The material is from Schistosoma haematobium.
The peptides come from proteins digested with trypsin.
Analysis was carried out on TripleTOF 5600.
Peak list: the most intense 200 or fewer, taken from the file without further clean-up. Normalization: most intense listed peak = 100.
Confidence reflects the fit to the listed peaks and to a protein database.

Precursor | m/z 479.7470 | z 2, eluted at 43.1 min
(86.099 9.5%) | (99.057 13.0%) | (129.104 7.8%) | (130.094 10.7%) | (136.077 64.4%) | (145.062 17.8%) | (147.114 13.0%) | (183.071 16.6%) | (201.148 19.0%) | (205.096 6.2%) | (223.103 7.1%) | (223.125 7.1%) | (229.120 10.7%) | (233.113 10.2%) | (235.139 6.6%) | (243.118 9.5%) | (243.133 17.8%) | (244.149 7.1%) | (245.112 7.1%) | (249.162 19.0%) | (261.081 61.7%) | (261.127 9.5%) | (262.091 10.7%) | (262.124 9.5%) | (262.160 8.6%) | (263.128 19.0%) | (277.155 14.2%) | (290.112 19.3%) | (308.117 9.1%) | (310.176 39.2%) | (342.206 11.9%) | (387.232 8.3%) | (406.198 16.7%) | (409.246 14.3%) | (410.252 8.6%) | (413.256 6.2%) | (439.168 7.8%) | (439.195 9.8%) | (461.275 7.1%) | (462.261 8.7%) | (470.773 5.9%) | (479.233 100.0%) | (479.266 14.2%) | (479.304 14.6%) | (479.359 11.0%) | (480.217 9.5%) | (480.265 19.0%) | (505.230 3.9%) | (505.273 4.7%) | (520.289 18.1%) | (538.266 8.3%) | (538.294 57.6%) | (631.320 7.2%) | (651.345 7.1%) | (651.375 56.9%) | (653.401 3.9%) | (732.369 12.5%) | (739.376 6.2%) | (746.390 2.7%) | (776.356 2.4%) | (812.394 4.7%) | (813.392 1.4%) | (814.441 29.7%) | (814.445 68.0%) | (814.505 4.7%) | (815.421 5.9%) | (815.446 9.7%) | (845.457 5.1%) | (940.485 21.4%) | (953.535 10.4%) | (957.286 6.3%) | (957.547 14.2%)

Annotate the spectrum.
m/z 86.099: Imm-L/I
m/z 129.104: y1-H2O+
m/z 136.077: Imm-Y
m/z 145.062: b2+
m/z 147.114: y1+
m/z 290.112: b3-H2O+
m/z 310.176: y2+
m/z 342.206: internal IEV
m/z 406.198: internal YIE
m/z 409.246: y3+
m/z 410.252: y3+ M+1
m/z 505.273: internal YIEV
m/z 520.289: y4-H2O+
m/z 538.294: y4+
m/z 631.320: b6-H2O+
m/z 651.375: y5+
m/z 812.394: b7+
m/z 813.392: b7+ M+1
m/z 814.441: y6+

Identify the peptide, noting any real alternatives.
GSYIEVYK (very high)

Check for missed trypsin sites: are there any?
Zero missed sites.